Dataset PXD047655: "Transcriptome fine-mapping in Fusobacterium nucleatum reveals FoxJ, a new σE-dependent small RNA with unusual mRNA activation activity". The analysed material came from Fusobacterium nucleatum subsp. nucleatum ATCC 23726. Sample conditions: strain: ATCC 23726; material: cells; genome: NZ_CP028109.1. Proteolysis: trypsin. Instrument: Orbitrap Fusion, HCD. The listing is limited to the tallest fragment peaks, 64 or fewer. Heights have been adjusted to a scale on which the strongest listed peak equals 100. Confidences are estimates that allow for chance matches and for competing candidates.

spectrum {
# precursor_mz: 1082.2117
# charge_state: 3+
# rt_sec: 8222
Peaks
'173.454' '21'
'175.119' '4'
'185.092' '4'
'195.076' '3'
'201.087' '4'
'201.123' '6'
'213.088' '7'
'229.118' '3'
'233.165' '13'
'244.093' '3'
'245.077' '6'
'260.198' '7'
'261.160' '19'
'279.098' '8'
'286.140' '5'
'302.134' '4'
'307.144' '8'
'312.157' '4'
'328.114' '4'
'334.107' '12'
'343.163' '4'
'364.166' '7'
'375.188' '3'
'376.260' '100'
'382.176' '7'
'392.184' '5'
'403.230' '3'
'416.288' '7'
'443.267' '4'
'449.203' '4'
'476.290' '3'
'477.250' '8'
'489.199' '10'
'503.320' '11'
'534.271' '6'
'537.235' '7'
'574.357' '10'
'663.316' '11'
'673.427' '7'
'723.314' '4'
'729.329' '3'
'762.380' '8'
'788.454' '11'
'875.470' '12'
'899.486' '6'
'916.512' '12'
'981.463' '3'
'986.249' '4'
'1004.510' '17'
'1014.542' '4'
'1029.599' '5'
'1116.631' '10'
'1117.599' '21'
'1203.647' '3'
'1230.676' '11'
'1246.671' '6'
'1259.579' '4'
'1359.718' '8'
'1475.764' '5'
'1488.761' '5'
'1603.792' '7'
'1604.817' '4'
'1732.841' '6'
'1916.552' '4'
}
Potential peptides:
* FLISFPDFEGITTTAETEESIQDVASGVIK, probability 90%
Mods: none; Calculated monoisotopic mass: 3243.6075 Da; Cleavages seen: 12 of 29; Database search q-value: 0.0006; From protein: HicB family protein (HMPREF0397_0611, D5RBM6); Species: Fusobacterium nucleatum; Residues the ladder does not order: F1-L2, I3-A15, T17-E19, G27-V28, I29-K30
Labelled peaks:
261.160,b2
233.165,a2
916.512,y9
788.454,y8
503.320,y5
574.357,y6
489.199,internal-PDFE
1116.631,y11
416.288,y4
260.198,y2
673.427,y7
899.486,y9-NH3
1029.599,y10
286.140,internal-DVA
1475.764,y14
302.134,internal-TAE
343.163,internal-QDV
443.267,b4-H2O
1604.817,y15
375.188,internal-TTTA